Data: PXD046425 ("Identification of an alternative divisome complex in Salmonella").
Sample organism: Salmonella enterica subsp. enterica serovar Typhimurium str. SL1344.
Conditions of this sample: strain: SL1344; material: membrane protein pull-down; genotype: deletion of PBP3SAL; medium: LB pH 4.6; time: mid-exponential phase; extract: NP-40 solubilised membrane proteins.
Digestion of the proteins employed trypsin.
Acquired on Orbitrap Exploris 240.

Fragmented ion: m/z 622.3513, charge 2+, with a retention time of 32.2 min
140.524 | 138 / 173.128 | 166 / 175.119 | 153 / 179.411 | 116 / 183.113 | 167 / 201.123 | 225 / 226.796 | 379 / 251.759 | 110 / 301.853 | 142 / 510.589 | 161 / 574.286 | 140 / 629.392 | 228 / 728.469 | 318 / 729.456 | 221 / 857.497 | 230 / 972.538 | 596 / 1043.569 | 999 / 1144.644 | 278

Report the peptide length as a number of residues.
Length: 11 residues.

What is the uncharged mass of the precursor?
Using (m/z − 1.00728) × 2, the mass is 1242.688 Da.

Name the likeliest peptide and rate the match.
VTADEVDILLR - confident

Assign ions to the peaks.
- y1 +R, 175.119
- y5, 629.392
- y6 +V, 728.469
- y7 +E, 857.497
- y8 +D, 972.538
- y9 +A, 1043.569
- y10 +T, 1144.644
- b2 +VT, 201.123
- b2-18, 183.113
- a2, 173.128

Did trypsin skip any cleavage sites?
Zero missed sites.